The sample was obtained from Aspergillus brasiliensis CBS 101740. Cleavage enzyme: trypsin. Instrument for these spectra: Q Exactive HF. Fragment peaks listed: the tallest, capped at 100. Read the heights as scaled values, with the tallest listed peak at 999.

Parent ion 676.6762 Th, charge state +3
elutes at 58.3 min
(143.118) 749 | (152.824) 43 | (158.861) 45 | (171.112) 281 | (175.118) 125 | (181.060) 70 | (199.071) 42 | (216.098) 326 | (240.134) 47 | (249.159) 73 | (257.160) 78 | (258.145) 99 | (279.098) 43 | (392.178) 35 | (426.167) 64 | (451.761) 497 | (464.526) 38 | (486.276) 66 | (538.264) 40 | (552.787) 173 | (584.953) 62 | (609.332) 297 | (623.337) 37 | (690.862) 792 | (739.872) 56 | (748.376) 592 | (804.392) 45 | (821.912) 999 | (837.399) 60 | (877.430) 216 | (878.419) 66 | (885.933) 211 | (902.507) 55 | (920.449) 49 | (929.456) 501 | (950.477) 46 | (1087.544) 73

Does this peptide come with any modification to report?
No modification to report.

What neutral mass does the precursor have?
2027.007 Da, the result of (m/z minus 1.00728) times 3.

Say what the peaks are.
y1 = 175.118, y8 = 902.507, y8^2 = 451.761, y10^2 = 552.787, y11^2 = 609.332, y12^2 = 690.862, y13^2 = 748.376, y14^2 = 821.912, y15^2 = 885.933, y16^2 = 929.456, b2 = 171.112, b3 = 258.145, y4-NH3 = 486.276, y10-NH3 = 1087.544, y15-NH3^2 = 877.430, y16-H2O^2 = 920.449, b3-H2O = 240.134, a2 = 143.118, int(SQ) = 216.098, int(DY) = 279.098, int(DYL) = 392.178, int(FDY) = 426.167

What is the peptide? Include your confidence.
GLSQFDYLSDSAQIATRR, 99%